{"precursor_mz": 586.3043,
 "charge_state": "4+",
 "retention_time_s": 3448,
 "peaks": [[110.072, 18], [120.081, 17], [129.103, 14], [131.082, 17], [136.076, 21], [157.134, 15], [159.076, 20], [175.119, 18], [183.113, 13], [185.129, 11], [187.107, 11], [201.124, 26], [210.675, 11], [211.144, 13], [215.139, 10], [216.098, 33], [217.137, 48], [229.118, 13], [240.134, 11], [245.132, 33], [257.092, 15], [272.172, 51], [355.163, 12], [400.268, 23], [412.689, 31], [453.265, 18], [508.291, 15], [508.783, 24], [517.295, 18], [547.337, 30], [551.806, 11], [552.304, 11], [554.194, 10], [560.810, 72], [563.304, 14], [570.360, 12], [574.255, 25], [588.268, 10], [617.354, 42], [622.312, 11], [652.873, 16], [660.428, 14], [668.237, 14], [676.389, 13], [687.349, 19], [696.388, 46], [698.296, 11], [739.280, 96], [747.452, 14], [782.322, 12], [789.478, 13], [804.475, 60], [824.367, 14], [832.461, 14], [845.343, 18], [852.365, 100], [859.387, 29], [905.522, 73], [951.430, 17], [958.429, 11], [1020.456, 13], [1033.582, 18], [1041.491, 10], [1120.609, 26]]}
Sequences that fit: {"N[Deamidated]DWHGGAIVSALSQTGSLFKPR": "95%"}
Modifications: deamidation on N1
Share of listed intensity explained: 67%
Protein: Small ribosomal subunit protein mS29 (DAP3, P51398)
Residues: 299-320
Marked peaks:
- immonium H, 110.072
- immonium F, 120.081
- int SA-CO, 131.082
- int AI-CO, 157.134
- int SA, 159.076
- y1, 175.119
- int LS-H2O, 183.113
- int AI, 185.129
- int VS, 187.107
- int LS, 201.124
- int SQ, 216.098
- y2, 272.172
- y3, 400.268
- y8++, 453.265
- y9-H2O++, 508.291
- y9-NH3++, 508.783
- y9++, 517.295
- y4, 547.337
- y10-H2O++, 551.806
- y10-H2O++ M+1, 552.304
- y10++, 560.810
- y11++, 617.354
- y12++, 652.873
- y13++, 696.388
- b7, 739.280
- y6, 747.452
- y7, 804.475
- a8, 824.367
- b8, 852.365
- y8, 905.522
- b9, 951.430
- b10-H2O, 1020.456
- y9, 1033.582
- y10, 1120.609

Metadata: Source organism: Homo sapiens. Conditions of this sample: strain: HEK293T; material: cells; treatment: bait: NME4. Cleaved with trypsin. Acquisition: HCD on Q Exactive HF.